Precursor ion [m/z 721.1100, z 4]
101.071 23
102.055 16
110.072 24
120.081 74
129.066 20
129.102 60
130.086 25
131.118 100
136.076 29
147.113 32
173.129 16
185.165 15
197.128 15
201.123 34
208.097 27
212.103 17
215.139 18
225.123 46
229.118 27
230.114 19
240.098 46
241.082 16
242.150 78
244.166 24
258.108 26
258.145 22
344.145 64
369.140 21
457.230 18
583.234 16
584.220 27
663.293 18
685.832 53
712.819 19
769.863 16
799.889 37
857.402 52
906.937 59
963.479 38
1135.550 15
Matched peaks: {"101.071": "immonium Q", "102.055": "immonium E", "110.072": "immonium H", "129.102": "y_1-H2O", "130.086": "y_1-NH3", "147.113": "y_1", "225.123": "b_2-NH3", "242.150": "b_2", "258.145": "y_2-H2O", "344.145": "internal LDD", "457.230": "internal LDDL", "685.832": "y_11²⁺", "799.889": "y_13²⁺", "857.402": "y_14²⁺", "906.937": "y_15²⁺", "963.479": "y_16²⁺"}
Best hit: LQQELDDLLVDLDHQRQSAC(cam)NLEK at M+1
Assignment confidence: high, 90%
PTMs: carbamidomethylation on C20; Elemental formula: C120H198N36O44S; Monoisotopic mass: 2879.4083 Da; Backbone bonds with an ion: 7 of 23; Taxon: Homo sapiens; Neutral mass: 2880.411 Da (M+1 peak); Stretches of unproven order: L1-Q2, Q3-L8, L12-D13, H14-E23

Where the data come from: The specimen is from Homo sapiens. Recorded for this sample: material: peripheral blood mononuclear cells; treatment: inflammatory stimulation plus dexamethasone; extract: nuclear proteins; method: Q Exactive LC-MS/MS. Proteolysis: trypsin. MS/MS fragmentation: HCD.